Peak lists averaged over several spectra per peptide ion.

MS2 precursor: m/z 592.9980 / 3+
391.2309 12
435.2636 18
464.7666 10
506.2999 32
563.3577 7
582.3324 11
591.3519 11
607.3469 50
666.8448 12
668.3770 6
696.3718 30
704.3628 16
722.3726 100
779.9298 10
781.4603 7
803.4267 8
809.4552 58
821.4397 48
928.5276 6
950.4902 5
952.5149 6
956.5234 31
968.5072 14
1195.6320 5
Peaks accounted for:
y3+ +IFR	435.2636
y4+ +A	506.2999
y5+ +T	607.3469
y6+ +D	722.3726
y7+ +V	821.4397
y8+ +F	968.5072
y10+ +NL	1195.6320
y11++ +H	666.8448
y13++ +LL	779.9298
b5+	582.3324
b6+ +N	696.3718
b7+ +L	809.4552
b8+ +F	956.5234
y6-H2O+	704.3628
y7-H2O+	803.4267
y8-H2O+	950.4902
a6+	668.3770
a7+	781.4603
a8+	928.5276
Best hit: AFLLHNLFVDTAIFR, probability 0.99
Theoretical neutral mass: 1775.9723 Da | Backbone bonds with an ion: 10 of 14 | Stretches of unproven order: A1-F2, I13-R15

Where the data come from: The material is from Zea mays. Ions fragmented via CID.